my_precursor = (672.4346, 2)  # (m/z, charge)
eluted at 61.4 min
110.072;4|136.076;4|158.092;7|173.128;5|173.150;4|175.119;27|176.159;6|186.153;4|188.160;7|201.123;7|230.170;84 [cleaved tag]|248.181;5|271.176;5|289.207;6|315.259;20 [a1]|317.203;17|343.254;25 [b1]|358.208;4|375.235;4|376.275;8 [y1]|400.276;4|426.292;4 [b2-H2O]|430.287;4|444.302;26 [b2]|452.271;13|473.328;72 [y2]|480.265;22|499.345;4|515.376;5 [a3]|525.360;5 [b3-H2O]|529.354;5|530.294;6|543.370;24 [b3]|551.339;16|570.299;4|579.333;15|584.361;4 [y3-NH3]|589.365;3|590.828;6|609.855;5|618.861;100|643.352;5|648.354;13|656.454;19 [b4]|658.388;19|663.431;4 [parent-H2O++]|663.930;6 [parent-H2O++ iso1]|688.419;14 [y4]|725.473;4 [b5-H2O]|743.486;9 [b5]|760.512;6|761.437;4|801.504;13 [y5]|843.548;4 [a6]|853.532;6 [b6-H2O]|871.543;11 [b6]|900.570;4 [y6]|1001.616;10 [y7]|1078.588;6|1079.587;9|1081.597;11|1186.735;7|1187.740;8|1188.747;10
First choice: [+229.1629]-LTVLSQPK[+229.1629] (high)
Calculated mass: 1342.8590 Da; Precursor error: -3.2 ppm; Intensity explained: 47%; Species: Mus musculus; Measured neutral mass: 1342.855 Da

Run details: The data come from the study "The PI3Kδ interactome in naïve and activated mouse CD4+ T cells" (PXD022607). organism=Mus musculus. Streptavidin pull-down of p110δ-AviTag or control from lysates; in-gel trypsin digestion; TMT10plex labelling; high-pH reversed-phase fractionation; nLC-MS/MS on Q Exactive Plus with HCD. Conditions of this sample: material: CD4+ T cell blasts; extract: streptavidin affinity purification; mixed: p110δ-AviTag vs control pull-down, unstimulated vs TCR-stimulated. Peptides were generated by digestion with trypsin. Fragment spectra were generated by HCD and measured on Q Exactive Plus.